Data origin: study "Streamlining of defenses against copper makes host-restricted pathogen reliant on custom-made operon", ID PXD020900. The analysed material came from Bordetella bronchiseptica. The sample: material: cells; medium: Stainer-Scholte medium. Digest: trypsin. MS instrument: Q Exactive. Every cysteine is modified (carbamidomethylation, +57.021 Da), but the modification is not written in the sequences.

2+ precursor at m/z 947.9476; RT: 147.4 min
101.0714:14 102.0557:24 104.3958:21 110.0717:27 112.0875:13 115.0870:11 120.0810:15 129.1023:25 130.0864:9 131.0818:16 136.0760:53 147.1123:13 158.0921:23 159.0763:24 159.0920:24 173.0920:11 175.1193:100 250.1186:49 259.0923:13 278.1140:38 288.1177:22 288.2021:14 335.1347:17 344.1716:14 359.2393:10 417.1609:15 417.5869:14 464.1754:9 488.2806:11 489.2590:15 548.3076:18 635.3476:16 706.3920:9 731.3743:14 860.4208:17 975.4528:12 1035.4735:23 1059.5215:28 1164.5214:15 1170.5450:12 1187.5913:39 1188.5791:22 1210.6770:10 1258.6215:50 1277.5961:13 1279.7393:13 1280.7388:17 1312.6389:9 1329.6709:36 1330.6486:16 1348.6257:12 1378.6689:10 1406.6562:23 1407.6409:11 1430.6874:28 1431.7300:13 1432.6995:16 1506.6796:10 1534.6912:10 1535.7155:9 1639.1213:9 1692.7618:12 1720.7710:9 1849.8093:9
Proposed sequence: SAEELAYRDEIEQWR (almost certain, 99%)
Theoretical neutral mass: 1893.8857 Da; Bond coverage: 10 of 14; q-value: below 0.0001; Organism: Bordetella bronchiseptica
Peak identities:
101.07,imm. Q
102.06,imm. E
112.09,imm. R-NH3
131.08,a2
136.08,imm. Y
158.09,y1-NH3
159.08,b2
159.09,imm. W
175.12,y1
288.12,b3
344.17,y2-NH3
417.16,b4
489.26,y3
731.37,y5
860.42,y6
975.45,y7
1035.47,b9
1164.52,b10
1277.60,b11
1348.63,y10-NH3
1406.66,b12
1534.69,b13
1720.77,b14